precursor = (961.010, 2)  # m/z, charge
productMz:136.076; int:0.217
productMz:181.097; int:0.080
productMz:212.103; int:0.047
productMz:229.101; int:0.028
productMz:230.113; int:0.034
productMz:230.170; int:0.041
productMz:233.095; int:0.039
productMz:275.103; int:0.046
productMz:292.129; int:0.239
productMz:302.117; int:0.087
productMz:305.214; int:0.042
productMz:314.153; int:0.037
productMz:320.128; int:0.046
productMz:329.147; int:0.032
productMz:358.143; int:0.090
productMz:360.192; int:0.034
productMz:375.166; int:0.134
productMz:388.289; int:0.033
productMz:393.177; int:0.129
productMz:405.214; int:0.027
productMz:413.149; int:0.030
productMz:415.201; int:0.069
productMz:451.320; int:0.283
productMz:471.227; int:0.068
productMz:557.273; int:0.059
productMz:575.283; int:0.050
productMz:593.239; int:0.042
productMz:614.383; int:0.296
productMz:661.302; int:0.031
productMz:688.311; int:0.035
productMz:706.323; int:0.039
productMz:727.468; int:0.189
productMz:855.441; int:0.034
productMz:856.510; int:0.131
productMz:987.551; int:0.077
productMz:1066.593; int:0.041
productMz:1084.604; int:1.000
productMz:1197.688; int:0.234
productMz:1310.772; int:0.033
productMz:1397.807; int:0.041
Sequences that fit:
1) YQTMSILPMELYK[TMTpro] (prob. 99%)
Elemental formula: C82[13C]7H142N16[15N]2O24S2; Matched intensity: 86%; Taxon: Rattus norvegicus; Precursor neutral mass: 1920.005 Da
Fragment annotation: y6 (1084.604); y2 (614.383); y1 (451.320); b2 (292.129); y7 (1197.688); imm Y (136.076); y3 (727.468); b3-H2O (375.166); y4 (856.510); b3 (393.177); internal PME (358.143); internal TMS-H2O (302.117); y5 (987.551); internal LPME (471.227); internal QT-H2O (212.103); internal TMS (320.128); b2-NH3 (275.103); b5-H2O (593.239); cleaved tag (305.214); y6-H2O (1066.593); y9 (1397.807); internal TM (233.095); b6-H2O (706.323); internal QT (230.113); y8 (1310.772); internal PM (229.101)

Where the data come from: Sample source (organism): Rattus norvegicus. Sample details: material: hippocampus; time: young adult (8 weeks old at start); tmt mix: ethanol gavage and water gavage rats; fraction: 7. The peptides result from digestion with trypsin. Analysis was carried out on Q Exactive HF.